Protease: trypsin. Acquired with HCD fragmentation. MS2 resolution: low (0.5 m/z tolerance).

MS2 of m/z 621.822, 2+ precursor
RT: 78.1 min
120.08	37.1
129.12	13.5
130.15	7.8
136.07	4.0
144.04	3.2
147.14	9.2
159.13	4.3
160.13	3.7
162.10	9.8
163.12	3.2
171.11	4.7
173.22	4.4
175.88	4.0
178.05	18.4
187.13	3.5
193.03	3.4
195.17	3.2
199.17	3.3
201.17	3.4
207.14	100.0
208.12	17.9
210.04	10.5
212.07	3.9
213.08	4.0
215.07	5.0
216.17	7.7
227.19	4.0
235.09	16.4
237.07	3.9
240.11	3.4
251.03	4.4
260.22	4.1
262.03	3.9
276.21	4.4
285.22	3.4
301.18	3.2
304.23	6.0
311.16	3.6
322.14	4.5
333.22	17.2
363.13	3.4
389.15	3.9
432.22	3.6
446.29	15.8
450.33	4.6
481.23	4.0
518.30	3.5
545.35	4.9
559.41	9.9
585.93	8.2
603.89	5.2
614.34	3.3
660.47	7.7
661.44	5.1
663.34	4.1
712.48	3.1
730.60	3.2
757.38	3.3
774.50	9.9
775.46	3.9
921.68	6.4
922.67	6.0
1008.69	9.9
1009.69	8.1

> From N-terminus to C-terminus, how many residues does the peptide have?
The peptide is 11 residues long.

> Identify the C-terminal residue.
K, that is, lysine.

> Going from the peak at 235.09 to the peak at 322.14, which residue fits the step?
The match is serine (S): gap 87.05, residue mass 87.03.

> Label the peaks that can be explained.
207.14 = a2+, 120.08 = immonium F, 333.22 = y3+, 235.09 = b2+, 446.29 = y4+, 129.12 = y1-H2O+, 559.41 = y5+, 774.50 = y7+, 1008.69 = y9+, 147.14 = y1+, 1009.69 = y9+ M+1, 660.47 = y6+, 921.68 = y8+, 304.23 = b3-H2O+, 322.14 = b3+, 276.21 = y2+, 775.46 = y7+ M+1

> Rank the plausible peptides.
SFSFNTLLGEK (99%)

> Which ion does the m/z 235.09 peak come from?
For m/z 235.09, the assignment is b2+: the first 2 residues (SF), charge 1+.